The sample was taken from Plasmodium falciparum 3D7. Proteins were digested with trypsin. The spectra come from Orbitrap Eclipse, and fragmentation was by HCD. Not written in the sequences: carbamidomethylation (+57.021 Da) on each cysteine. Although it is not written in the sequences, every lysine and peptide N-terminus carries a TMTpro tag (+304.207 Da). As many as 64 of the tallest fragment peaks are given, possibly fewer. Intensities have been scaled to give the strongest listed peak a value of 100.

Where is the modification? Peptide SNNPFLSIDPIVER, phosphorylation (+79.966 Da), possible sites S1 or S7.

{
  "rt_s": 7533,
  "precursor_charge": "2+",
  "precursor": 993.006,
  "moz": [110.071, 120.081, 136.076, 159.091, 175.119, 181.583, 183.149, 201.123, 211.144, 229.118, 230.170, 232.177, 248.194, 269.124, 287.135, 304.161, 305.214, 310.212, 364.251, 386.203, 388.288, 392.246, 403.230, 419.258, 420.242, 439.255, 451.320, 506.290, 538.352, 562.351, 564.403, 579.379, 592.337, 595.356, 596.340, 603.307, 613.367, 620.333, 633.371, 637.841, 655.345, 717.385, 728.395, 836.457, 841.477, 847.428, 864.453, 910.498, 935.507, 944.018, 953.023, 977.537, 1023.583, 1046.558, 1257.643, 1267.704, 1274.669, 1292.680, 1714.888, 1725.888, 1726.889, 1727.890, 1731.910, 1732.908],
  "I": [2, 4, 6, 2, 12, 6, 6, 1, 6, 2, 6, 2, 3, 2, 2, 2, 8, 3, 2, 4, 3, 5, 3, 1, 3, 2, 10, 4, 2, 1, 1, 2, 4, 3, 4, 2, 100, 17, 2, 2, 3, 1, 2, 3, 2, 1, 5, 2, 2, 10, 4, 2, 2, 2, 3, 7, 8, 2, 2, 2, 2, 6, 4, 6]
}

Judged by b1 at 392.246, b3 at 620.333 and b5 at 864.453, the fit is to S7 and not to S1. The modification sits at S7, so the peptide is SNNPFLS[+79.9663]IDPIVER.

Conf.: near certain
Fragment assignments:
  175.119 y1
  304.161 y2
  403.230 y3
  613.367 y5
  728.395 y6
  841.477 y7
  392.246 b1
  506.290 b2
  620.333 b3
  717.385 b4
  864.453 b5
  977.537 b6
  287.135 y2-NH3
  386.203 y3-NH3
  595.356 y5-H2O
  596.340 y5-NH3
  910.498 y8-H3PO4
  1023.583 y9-H3PO4
  1267.704 y11-H3PO4
  603.307 b3-NH3
  847.428 b5-NH3
  1046.558 b7-H3PO4
  1274.669 b9-H3PO4
  364.251 a1
  592.337 a3
  836.457 a5
  944.018 p-H3PO4++
  183.149 PI-CO internal
  201.123 ID-CO internal
  211.144 PI internal
  229.118 ID internal
  310.212 PIV internal
  439.255 IDPI internal
  120.081 imm F
  305.214 tag ion